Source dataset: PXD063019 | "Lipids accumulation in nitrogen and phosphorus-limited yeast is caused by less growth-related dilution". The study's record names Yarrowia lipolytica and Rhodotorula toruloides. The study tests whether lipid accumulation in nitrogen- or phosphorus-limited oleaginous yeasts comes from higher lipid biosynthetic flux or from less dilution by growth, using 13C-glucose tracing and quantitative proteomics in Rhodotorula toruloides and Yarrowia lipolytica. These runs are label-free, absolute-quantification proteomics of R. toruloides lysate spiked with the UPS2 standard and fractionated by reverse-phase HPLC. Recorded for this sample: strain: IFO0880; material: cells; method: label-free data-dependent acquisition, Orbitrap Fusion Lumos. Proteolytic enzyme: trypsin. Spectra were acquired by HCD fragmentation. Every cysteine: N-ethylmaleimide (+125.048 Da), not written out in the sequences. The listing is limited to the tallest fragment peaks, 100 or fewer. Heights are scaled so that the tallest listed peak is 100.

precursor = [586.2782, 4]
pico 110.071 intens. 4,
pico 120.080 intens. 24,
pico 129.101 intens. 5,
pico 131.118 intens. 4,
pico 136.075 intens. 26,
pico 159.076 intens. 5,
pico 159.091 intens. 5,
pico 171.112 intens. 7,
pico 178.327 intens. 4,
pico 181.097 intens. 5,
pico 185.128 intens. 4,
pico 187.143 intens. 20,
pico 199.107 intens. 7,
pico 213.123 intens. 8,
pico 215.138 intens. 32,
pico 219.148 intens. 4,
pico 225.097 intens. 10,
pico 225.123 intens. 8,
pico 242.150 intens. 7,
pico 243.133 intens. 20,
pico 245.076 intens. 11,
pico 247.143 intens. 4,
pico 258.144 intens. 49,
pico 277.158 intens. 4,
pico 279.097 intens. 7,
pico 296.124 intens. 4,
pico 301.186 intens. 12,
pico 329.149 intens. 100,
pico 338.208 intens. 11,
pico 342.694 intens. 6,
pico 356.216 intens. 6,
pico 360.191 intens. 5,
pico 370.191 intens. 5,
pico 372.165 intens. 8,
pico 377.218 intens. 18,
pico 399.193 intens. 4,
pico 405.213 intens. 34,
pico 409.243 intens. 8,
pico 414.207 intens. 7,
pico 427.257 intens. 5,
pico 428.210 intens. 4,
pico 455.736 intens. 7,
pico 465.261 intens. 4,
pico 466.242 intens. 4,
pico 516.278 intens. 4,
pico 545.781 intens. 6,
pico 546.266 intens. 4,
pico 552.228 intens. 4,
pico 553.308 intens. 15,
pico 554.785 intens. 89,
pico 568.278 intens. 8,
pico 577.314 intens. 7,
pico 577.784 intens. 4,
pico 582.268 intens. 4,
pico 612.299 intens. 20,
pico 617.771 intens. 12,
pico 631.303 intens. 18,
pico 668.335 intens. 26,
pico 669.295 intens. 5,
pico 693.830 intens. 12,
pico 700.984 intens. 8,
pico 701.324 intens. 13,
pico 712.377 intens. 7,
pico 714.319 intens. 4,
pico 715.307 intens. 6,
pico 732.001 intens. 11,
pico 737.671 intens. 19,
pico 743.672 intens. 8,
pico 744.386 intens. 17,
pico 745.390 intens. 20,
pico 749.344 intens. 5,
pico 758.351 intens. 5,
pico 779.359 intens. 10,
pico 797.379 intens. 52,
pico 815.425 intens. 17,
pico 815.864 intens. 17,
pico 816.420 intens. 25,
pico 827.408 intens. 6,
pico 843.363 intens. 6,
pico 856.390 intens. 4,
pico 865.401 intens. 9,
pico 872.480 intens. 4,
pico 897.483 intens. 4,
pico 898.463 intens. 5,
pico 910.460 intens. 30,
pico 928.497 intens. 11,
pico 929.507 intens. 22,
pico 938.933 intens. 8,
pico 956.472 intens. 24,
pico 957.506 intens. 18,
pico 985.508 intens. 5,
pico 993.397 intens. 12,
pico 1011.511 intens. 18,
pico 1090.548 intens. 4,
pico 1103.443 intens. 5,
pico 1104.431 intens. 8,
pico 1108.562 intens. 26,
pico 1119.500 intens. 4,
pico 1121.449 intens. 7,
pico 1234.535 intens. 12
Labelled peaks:
ion	m/z
y4	553.308
y4++	277.158
y5 +D	668.335
y6 +E	797.379
y6++	399.193
y7 +I	910.460
y7++	455.736
y8 +T	1011.511
y9 +P	1108.562
y9++	554.785
y9+++	370.191
y10++ +D	612.299
y11++ +Y	693.830
y12++ +E	758.351
y13++ +D	815.864
y14++ +V	865.401
y17+++ +SHF	700.984
y18+++ +Q	743.672
b2 +IQ	242.150
b4 +SH	466.242
b6 +FV	712.377
b7 +D	827.408
b7++	414.207
b9 +EY	1119.500
b10 +D	1234.535
b10++	617.771
y1-H2O	129.101
y6-H2O	779.359
y9-H2O	1090.548
y9-H2O++	545.781
y9-NH3++	546.266
y12-H2O++	749.344
y14-H2O++	856.390
b2-NH3	225.123
a3	301.186
PT-CO internal	171.112
PT-H2O internal	181.097
TI-CO internal	187.143
PT internal	199.107
TI internal	215.138
FV-CO internal	219.148
SH internal	225.097
IE internal	243.133
DE internal	245.076
FV internal	247.143
YD internal	279.097
SHF internal	372.165
H immonium	110.071
F immonium	120.080
Y immonium	136.075
y17+++ isotope	701.324
Candidates, best first:
1. IQSHFVDEYDPTIEDSYRK	almost certain
Explained intensity: 53% | Bonds covered: 14 of 18 | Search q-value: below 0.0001 | Protein: RHTO0S03e03312g1_1 (RHTO0S_03e03312g, A0A061ARW0) | Position in protein: 30-48 | Termini: one end was not made by the enzyme